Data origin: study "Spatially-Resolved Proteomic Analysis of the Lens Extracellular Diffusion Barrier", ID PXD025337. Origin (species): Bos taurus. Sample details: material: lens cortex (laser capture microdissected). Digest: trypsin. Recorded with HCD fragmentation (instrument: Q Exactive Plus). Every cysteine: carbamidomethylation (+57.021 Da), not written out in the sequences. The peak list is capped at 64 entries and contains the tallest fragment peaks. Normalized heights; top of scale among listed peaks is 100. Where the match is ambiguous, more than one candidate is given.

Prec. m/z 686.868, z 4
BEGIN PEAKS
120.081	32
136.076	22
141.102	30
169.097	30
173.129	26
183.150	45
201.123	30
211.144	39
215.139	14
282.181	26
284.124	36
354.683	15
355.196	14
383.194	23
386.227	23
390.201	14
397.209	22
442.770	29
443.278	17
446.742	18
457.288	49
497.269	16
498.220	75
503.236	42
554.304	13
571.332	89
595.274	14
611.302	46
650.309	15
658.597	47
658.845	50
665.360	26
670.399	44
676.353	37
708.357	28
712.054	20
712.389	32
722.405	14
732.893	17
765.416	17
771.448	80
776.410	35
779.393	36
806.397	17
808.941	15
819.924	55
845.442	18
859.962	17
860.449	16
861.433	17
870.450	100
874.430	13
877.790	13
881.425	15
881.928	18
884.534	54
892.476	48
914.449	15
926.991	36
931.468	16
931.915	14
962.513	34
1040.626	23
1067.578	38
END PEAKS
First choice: IPADVDPLAITSSLSSDGVLTVNGPRK and a sodium ion in place of a proton (+21.982 Da), position not fixed by the fragments
Assignment confidence: high
Protein: Alpha-crystallin B chain (CRYAB, P02510)
Location: 124-150
Precursor neutral mass: 2743.443 Da
Fragment ions:
internal PA-CO 141.10
internal PA 169.10
internal SL-CO 173.13
a2 183.15
internal SL 201.12
b2 211.14
internal IT 215.14
b3 282.18
internal PAD 284.12
internal PADV 383.19
y7++ 386.23
b4 397.21
y8++ 442.77
y4 457.29
internal PADVD 498.22
y5-NH3 554.30
y5 571.33
internal PADVDP 595.27
b6 611.30
y26++++ 658.60
y26++++ M+1 658.85
y6 670.40
y13++ 676.35
b7 708.36
y21+++ 712.05
y21+++ M+1 712.39
y14++ 732.89
y7 771.45
y15++ 776.41
y16++ 819.92
y25+++ 845.44
y17++ 870.45
y26+++ 877.79
y8 884.53
b9 892.48
y18++ 926.99
y19++ 962.51
y10 1040.63
y21++ 1067.58